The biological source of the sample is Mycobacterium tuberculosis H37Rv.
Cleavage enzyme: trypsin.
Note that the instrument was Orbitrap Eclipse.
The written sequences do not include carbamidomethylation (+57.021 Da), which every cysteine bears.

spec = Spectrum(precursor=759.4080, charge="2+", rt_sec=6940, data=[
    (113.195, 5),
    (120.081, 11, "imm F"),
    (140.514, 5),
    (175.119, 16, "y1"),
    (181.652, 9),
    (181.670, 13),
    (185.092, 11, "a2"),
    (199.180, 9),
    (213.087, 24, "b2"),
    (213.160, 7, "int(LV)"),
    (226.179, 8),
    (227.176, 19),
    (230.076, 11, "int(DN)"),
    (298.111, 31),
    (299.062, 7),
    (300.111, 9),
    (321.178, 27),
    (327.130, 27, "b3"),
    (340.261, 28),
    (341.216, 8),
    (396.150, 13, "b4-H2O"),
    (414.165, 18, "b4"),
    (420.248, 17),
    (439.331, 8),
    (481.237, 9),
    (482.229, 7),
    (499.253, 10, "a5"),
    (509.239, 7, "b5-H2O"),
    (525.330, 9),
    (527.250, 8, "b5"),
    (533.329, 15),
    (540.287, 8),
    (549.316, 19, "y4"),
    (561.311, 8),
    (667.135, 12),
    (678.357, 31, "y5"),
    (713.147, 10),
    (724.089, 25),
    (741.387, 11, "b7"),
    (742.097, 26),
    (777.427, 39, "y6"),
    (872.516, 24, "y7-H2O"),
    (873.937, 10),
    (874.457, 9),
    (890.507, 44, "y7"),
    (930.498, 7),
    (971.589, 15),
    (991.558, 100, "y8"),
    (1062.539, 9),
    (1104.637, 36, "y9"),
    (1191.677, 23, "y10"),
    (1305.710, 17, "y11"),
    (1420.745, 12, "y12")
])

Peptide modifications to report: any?
Nope.

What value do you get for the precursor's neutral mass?
The neutral mass is 1516.801 Da, from (m/z − 1.00728) × 2.

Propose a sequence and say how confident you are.
PDNSLTLVENFLR (strong)

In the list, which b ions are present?
b2, b3, b4, b5 and b7.

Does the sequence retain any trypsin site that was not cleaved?
No site was missed.

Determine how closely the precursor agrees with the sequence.
Since the calculated m/z is 759.4016, the error works out to +8.5 ppm.